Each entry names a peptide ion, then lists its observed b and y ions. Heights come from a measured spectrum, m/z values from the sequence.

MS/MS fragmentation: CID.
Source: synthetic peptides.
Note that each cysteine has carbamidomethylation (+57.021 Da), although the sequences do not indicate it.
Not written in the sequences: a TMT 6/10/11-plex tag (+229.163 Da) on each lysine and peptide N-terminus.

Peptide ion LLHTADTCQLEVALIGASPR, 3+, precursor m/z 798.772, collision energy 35
[
272.17;60 = y2
343.25;40 = b1
359.20;180 = y3
383.24;10 = b5^2
430.24;120 = y4
440.76;50 = b6^2
442.27;20 = y9^2
456.34;20 = b2
487.26;670 = y5
491.28;30 = b7^2
571.30;80 = b8^2
593.40;40 = b3
600.35;340 = y6
627.36;20 = y12^2
635.33;400 = b9^2
691.87;350 = b10^2
694.44;20 = b4
707.38;20 = y13^2
713.43;290 = y7
756.39;1000 = b11^2
757.90;90 = y14^2
765.48;50 = b5
784.47;340 = y8
805.92;330 = b12^2
841.44;720 = b13^2
880.51;60 = b6
883.54;220 = y9
897.98;630 = b14^2
954.53;690 = b15^2
981.56;40 = b7
983.04;420 = b16^2
1012.58;200 = y10
1018.56;360 = b17^2
1026.53;10 = y19^2
1062.07;220 = b18^2
1110.60;20 = b19^2
1125.66;90 = y11
1141.59;10 = b8
1253.72;40 = y12
1269.65;10 = b9
1413.75;10 = y13
]

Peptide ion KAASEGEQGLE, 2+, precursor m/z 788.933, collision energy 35
[
446.22;10 = y4
473.29;70 = b5^2
501.80;30 = b6^2
566.32;190 = b7^2
575.27;20 = y5
587.43;50 = b1
630.35;300 = b8^2
632.29;10 = y6
658.47;1000 = b2
715.41;420 = b10^2
729.50;50 = b3
816.53;20 = b4
945.58;70 = b5
1002.60;20 = b6
1131.64;90 = b7
1259.70;20 = b8
1316.72;10 = b9
]

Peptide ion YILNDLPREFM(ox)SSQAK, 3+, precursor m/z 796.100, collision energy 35
[
506.32;62 = b2
619.40;62 = b3
713.37;62 = y10^2
745.91;125 = b10^2
769.91;1000 = y11^2
848.47;875 = b5
884.45;62 = y13^2
940.99;125 = y14^2
961.56;125 = b6
997.53;125 = y15^2
]

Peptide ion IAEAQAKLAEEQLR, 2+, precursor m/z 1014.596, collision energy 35
[
343.25;294 = b1
414.29;235 = b2
416.26;235 = y3
543.33;647 = b3
545.30;529 = y4
585.87;1000 = b7^2
614.37;294 = b4
642.41;177 = b8^2
643.89;118 = y9^2
674.35;177 = y5
677.93;177 = b9^2
707.91;118 = y10^2
742.43;765 = b5
743.43;882 = y11^2
745.38;412 = y6
806.97;353 = b11^2
807.95;177 = y12^2
813.47;294 = b6
843.47;588 = y13^2
858.47;588 = y7
871.00;824 = b12^2
927.54;588 = b13^2
1170.72;588 = b7
1215.73;353 = y8
1283.81;353 = b8
1286.76;471 = y9
1354.85;294 = b9
1414.82;353 = y10
1483.89;471 = b10
1485.86;588 = y11
1612.93;294 = b11
1614.90;235 = y12
1685.94;647 = y13
1740.99;118 = b12
1854.07;529 = b13
]

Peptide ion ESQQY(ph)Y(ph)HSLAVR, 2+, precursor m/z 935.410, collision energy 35
[
274.19;70 = y2
345.22;660 = y3
359.21;1000 = b1
446.24;460 = b2
458.31;370 = y4
463.22;60 = y7^2
545.34;810 = y5
574.30;510 = b3
584.73;20 = y8^2
648.76;80 = y9^2
663.24;130 = b7^2
682.40;540 = y6
702.36;540 = b4
712.79;50 = y10^2
756.31;110 = y11^2
763.30;250 = b9^2
798.82;510 = b10^2
848.35;580 = b11^2
945.39;180 = b5
1168.46;390 = y8
1188.42;250 = b6
1296.52;130 = y9
1325.48;490 = b7
1412.51;110 = b8
1424.58;140 = y10
1511.61;690 = y11
1525.60;360 = b9
1596.63;400 = b10
1695.70;640 = b11
]

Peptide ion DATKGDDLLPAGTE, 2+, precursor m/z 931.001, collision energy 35
[
345.20;50 = b1
416.23;10 = b2
474.22;450 = y5
517.28;10 = b3
581.31;660 = b7^2
587.30;50 = y6
637.85;400 = b8^2
672.86;20 = y11^2
694.40;1000 = b9^2
700.39;20 = y7
742.92;80 = b10^2
778.44;210 = b11^2
806.95;130 = b12^2
815.41;10 = y8
857.47;180 = b13^2
874.54;40 = b4
1046.59;200 = b6
1161.62;240 = b7
1274.70;170 = b8
1344.72;10 = y11
1387.78;880 = b9
1516.81;60 = y13
]